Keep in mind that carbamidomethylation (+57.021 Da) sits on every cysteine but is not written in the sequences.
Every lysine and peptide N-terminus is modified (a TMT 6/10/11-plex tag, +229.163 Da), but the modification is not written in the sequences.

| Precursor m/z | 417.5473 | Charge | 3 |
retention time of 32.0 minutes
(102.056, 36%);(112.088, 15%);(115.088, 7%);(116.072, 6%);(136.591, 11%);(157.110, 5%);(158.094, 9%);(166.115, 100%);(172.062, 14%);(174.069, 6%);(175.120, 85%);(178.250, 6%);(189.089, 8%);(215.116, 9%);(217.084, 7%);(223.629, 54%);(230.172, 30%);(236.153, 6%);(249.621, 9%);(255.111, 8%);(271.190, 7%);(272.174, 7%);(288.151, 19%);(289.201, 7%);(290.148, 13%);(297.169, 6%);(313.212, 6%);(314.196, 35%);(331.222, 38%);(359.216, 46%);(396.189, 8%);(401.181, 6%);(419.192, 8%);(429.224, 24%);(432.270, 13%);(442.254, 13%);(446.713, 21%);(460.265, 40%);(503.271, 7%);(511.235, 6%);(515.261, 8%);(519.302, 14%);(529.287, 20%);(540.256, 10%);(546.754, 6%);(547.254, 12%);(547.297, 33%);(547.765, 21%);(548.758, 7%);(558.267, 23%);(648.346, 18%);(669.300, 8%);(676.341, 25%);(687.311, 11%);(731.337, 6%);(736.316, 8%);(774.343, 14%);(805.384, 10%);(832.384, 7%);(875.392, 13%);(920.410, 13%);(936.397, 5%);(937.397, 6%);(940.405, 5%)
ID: ETSEEDRR [firm]
Elemental formula: C46[13C]4H84N15[15N]O21 | Monoisotopic mass: 1249.6101 Da | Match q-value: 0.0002 | Protein match: Transcriptional regulator, MarR family (Dhaf_0324, B8G0X2) | Position in protein: 85-92 | Taxon: Desulfitobacterium hafniense | Precursor neutral mass: 1249.620 Da
Peaks accounted for:
(102.056, 36%) "imm E";(112.088, 15%) "imm R-NH3";(115.088, 7%) "unassigned";(116.072, 6%) "unassigned";(136.591, 11%) "unassigned";(157.110, 5%) "y1-H2O";(158.094, 9%) "y1-NH3";(166.115, 100%) "y2++";(172.062, 14%) "unassigned";(174.069, 6%) "unassigned";(175.120, 85%) "y1";(178.250, 6%) "unassigned";(189.089, 8%) "internal TS";(215.116, 9%) "y3-NH3++";(217.084, 7%) "internal SE";(223.629, 54%) "y3++";(230.172, 30%) "cleaved tag";(236.153, 6%) "unassigned";(249.621, 9%) "unassigned";(255.111, 8%) "unassigned";(271.190, 7%) "unassigned";(272.174, 7%) "unassigned";(288.151, 19%) "y4++";(289.201, 7%) "unassigned";(290.148, 13%) "unassigned";(297.169, 6%) "unassigned";(313.212, 6%) "y2-H2O";(314.196, 35%) "y2-NH3";(331.222, 38%) "y2";(359.216, 46%) "b1";(396.189, 8%) "y6++";(401.181, 6%) "internal EDR";(419.192, 8%) "unassigned";(429.224, 24%) "y3-NH3";(432.270, 13%) "a2";(442.254, 13%) "b2-H2O";(446.713, 21%) "y7++";(460.265, 40%) "b2";(503.271, 7%) "unassigned";(511.235, 6%) "unassigned";(515.261, 8%) "unassigned";(519.302, 14%) "a3";(529.287, 20%) "b3-H2O";(540.256, 10%) "unassigned";(546.754, 6%) "unassigned";(547.254, 12%) "unassigned";(547.297, 33%) "b3";(547.765, 21%) "unassigned";(548.758, 7%) "unassigned";(558.267, 23%) "y4-NH3";(648.346, 18%) "a4";(669.300, 8%) "unassigned";(676.341, 25%) "b4";(687.311, 11%) "y5-NH3";(731.337, 6%) "unassigned";(736.316, 8%) "unassigned";(774.343, 14%) "y6-NH3";(805.384, 10%) "b5";(832.384, 7%) "unassigned";(875.392, 13%) "y7-NH3";(920.410, 13%) "b6";(936.397, 5%) "unassigned";(937.397, 6%) "unassigned";(940.405, 5%) "unassigned"

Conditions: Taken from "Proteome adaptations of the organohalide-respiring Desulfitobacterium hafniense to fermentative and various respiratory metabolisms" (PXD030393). Source organism: Desulfitobacterium hafniense DCB-2. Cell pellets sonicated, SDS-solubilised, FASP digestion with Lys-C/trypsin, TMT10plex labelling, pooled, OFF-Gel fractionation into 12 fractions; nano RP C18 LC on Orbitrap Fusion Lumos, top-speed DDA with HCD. Experimental condition: strain: DCB-2; material: cells; extract: OFF-Gel peptide fraction; fraction: 01. The digestion used trypsin. Mass spectrometer: Orbitrap Fusion Lumos. Fragmentation method: HCD.